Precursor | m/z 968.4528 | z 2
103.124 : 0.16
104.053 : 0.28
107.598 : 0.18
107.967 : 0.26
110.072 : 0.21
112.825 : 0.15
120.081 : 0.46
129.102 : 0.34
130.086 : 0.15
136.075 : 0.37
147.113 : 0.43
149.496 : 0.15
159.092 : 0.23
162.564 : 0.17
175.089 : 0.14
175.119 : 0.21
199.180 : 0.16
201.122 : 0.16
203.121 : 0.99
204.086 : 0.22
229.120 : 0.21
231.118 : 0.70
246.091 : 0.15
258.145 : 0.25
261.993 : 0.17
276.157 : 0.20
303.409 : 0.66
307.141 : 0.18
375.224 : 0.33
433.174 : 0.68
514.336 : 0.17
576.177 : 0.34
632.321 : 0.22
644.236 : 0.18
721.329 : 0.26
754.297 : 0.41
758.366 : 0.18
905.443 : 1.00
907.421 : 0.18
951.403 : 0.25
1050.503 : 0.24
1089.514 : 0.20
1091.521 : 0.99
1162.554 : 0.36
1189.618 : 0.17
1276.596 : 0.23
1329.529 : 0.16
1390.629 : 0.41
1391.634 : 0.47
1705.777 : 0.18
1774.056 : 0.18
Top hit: MVSDINNAWGCLEQVEK
Posterior probability: 0.99
Elemental formula: C82H130N22O28S2
Theoretical neutral mass: 1934.8866 Da
Error: +2.3 ppm
Explained intensity: 56%
Bonds covered: 11 of 16
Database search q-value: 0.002
Measured neutral mass: 1934.891 Da
Fragment ions: {"147.113": "y1+", "276.157": "y2+", "375.224": "y3+", "632.321": "y5+", "905.443": "y8+", "1091.521": "y9+", "1162.554": "y10+", "1276.596": "y11+", "1390.629": "y12+", "1705.777": "y15+", "231.118": "b2+", "433.174": "b4+", "129.102": "y1-H2O+", "130.086": "y1-NH3+", "258.145": "y2-H2O+", "203.121": "a2+", "201.122": "internal-DI-CO", "229.120": "internal-DI", "104.053": "immonium M", "159.092": "immonium W", "1391.634": "y12+ 13C"}

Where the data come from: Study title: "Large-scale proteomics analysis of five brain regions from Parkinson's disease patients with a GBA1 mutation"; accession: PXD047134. Source species: Homo sapiens. Sample details: material: brain tissue; clinical group: idiopathic Parkinson's disease. Peptides were produced with trypsin as the protease. Tandem mass spectra were obtained on Q Exactive HF by means of HCD fragmentation.